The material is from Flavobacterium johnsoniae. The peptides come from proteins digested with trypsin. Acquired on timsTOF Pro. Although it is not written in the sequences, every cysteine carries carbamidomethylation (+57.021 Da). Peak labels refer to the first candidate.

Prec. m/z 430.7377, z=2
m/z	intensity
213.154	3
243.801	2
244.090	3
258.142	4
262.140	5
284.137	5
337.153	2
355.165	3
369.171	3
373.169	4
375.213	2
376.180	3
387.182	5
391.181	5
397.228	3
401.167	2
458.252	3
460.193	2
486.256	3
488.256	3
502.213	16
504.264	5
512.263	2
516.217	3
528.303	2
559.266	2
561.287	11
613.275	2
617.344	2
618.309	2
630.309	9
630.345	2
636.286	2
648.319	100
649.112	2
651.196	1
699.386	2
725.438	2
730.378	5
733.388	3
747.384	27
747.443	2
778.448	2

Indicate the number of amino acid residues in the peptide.
Number of residues: 8.

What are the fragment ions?
262.140 y2 +DK, 391.181 y3 +E, 504.264 y4 +I, 561.287 y5 +G, 648.319 y6 +S, 747.384 y7 +V, 373.169 y3-18, 486.256 y4-18, 630.309 y6-18, 258.142 int SGI

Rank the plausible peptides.
LVSGIEDK
Assignment confidence: confident

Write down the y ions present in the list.
y2, y3, y4, y5, y6 and y7.

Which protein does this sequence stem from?
Quinol:cytochrome c oxidoreductase iron-sulfur protein (SAMN05444388_101280, A0A1M5G6W1), residues 348 to 355 (shared; other genes: 1).

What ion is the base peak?
m/z: 648.319 | Ion: y6 | Description: the last 6 residues (SGIEDK), charge 1+

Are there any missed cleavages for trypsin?
No.